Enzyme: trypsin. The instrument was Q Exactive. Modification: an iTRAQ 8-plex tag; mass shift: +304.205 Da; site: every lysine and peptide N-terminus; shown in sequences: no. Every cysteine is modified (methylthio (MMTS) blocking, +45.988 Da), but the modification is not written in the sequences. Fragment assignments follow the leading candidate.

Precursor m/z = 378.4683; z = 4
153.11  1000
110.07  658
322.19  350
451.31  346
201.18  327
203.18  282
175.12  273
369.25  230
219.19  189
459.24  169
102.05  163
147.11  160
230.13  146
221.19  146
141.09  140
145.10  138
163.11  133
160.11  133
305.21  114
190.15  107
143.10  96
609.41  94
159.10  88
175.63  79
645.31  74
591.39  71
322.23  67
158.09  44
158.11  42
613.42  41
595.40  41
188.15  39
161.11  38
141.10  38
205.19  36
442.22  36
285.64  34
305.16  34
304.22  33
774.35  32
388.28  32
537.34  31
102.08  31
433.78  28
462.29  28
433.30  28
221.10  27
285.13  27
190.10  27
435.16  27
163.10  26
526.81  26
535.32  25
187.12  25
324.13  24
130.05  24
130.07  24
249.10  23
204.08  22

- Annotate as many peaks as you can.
  H immonium 110.07 | y2 322.19 | y1 175.12 | b1++ 369.25 | y3 459.24 | E immonium 102.05 | y3++ 230.13 | whole tag 305.21 | y5 645.31 | y1-NH3 158.09 | y3-NH3 442.22 | y4-H2O++ 285.64 | y2-NH3 305.16 | y6 774.35 | b2++ 433.78 | b3++ 462.29 | b4++ 526.81 | int. GEH 324.13

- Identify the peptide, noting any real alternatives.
  KEGEHFR
Probability: 99%

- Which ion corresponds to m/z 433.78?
  The signal at m/z 433.78 is annotated b2++: the first 2 residues (KE), charge 2+.

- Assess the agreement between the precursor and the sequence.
  Theoretical m/z 378.4701; mass error -4.8 ppm.